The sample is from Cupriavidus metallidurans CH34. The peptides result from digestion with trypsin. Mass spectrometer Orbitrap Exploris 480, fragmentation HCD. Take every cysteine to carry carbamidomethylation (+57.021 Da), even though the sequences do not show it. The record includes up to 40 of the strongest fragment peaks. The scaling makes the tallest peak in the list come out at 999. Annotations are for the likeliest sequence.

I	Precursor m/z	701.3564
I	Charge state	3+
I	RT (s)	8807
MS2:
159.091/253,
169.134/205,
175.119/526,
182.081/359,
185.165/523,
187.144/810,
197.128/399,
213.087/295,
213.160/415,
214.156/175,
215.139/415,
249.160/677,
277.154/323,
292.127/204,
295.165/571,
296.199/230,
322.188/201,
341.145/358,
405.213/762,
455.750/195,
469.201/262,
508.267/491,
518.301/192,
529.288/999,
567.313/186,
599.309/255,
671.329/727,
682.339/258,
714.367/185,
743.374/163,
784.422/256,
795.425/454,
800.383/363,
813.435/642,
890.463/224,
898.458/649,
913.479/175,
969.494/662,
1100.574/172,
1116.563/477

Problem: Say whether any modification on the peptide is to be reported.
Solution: No, none.

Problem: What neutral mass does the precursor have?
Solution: Multiplying (m/z − 1.00728) by 3 gives a neutral mass of 2101.047 Da.

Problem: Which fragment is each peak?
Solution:
mz,ion
175.119,y1 +R
322.188,y2 +F
508.267,y3 +W
671.329,y4 +Y
898.458,y6 +NL
969.494,y7 +A
1116.563,y8 +F
277.154,b2 +LY
405.213,b3 +Q
518.301,b4 +L
249.160,a2
341.145,PDQ internal
469.201,PDQQ internal
159.091,imm W

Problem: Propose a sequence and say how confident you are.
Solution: LYQLPDQQFANLYWFR
Match probability: 0.99